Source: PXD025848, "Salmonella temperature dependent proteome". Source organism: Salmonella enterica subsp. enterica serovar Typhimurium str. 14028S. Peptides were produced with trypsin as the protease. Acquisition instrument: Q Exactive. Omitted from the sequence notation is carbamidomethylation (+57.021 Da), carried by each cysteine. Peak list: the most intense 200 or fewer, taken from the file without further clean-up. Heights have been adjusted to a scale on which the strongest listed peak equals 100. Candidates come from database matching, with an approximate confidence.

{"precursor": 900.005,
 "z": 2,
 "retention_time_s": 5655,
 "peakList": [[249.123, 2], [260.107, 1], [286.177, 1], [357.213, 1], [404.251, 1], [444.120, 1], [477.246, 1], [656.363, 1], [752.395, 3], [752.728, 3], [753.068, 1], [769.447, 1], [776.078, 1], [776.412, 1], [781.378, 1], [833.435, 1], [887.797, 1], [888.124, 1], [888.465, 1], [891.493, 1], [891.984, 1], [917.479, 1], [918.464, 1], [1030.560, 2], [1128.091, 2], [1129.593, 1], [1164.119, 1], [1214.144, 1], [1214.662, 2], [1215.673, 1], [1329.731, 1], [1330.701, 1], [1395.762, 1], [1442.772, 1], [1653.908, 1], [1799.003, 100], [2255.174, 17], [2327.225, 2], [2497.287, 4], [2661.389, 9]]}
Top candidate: TALAIDAIINQRDSGIK 90%
Modified residues: none; Formula: C77H135N23O26; Precursor neutral mass: 1797.995 Da
Fragment matches:
m/z 286.177: b3
m/z 357.213: b4
m/z 404.251: y4
m/z 656.363: b7
m/z 769.447: b8
m/z 891.493: precursor-17^2
m/z 917.479: y8
m/z 1030.560: y9
m/z 1214.662: y11
m/z 1215.673: y11 iso1
m/z 1329.731: y12
m/z 1395.762: b13
m/z 1442.772: y13
m/z 1799.003: precursor